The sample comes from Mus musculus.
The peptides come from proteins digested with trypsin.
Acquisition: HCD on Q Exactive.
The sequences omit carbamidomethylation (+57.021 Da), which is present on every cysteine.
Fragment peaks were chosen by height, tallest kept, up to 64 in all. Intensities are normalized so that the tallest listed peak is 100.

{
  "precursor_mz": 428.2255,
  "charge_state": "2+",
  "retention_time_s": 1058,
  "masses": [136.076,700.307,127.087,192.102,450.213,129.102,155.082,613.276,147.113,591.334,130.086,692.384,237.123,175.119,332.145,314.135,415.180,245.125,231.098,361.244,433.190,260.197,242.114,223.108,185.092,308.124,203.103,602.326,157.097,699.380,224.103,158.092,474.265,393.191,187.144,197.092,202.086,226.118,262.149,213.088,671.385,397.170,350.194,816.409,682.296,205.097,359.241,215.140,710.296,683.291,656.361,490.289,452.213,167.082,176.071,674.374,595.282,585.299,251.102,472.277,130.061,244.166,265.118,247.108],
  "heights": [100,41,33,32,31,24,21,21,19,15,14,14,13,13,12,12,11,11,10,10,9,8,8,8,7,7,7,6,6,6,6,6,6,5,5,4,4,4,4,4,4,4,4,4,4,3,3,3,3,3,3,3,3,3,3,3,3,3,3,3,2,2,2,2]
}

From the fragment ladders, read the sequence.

The precursor's neutral mass is 854.436 Da, given m/z 428.2255 and charge 2+.

Take water plus a proton (19.018) as the start and read the y series from the C-terminus:
y1 147.113: +128.095 = K
y2 260.197: +113.084 = L/I
y3 361.244: +101.047 = T
y4 490.289: +129.045 = E
y5 591.334: +101.045 = T
y6 692.384: +101.050 = T
Mass difference, last y ion to MH+: 163.06 = Y

Matched peptide: YTTETIK. Calculated mass: 854.439 Da. The masses do not tell L from I, so that choice is not read from the ladders.

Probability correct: 99%
Explained peaks:
y1+: 147.113
y2+: 260.197
y3+: 361.244
y4+: 490.289
y5+: 591.334
y6+: 692.384
b2+: 265.118
y1-H2O+: 129.102
y1-NH3+: 130.086
y4-H2O+: 472.277
y6-H2O+: 674.374
b2-H2O+: 247.108
a2+: 237.123
TTE-H2O internal: 314.135
TTE internal: 332.145
TTET internal: 433.190
imm. Y: 136.076